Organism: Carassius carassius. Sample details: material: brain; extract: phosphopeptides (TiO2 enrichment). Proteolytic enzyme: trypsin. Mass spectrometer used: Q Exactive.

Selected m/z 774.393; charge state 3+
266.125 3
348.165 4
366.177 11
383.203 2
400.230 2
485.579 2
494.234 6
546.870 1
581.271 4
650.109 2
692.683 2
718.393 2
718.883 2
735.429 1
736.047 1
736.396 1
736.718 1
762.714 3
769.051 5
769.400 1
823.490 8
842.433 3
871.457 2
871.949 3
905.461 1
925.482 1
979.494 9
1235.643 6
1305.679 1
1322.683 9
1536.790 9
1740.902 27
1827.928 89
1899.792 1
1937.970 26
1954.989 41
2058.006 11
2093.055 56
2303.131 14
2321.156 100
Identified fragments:
ion	m/z
y4	400.230
y8	823.490
y12	1235.643
y13 +S	1322.683
y14^2 +L	718.393
y15 +T	1536.790
y16^2 +F	842.433
y17 +G	1740.902
y18 +S	1827.928
y20 +HQ	2093.055
y21^3 +L	736.047
b3 +N(+0.98)LH	366.177
b4 +Q	494.234
b5 +S	581.271
y4-NH3	383.203
y7-NH3	735.429
y13-NH3	1305.679
y18-H2O^2	905.461
y19-H2O	1937.970
b3-H2O	348.165
prec	2321.156
int. HQ	266.125
Peptide candidates:
#1 N(+0.98)LHQSGFTLSGPEEAPVRPAGR (confidence 90%)
Formula: C100H157N31O33 | Calculated monoisotopic mass: 2320.1560 Da | Share of listed intensity explained: 79% | Cleavages seen: 12 of 21 | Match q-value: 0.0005 | Precursor neutral mass: 2320.157 Da | Order not shown by the fragments: G11-E14, A15-R18, P19-R22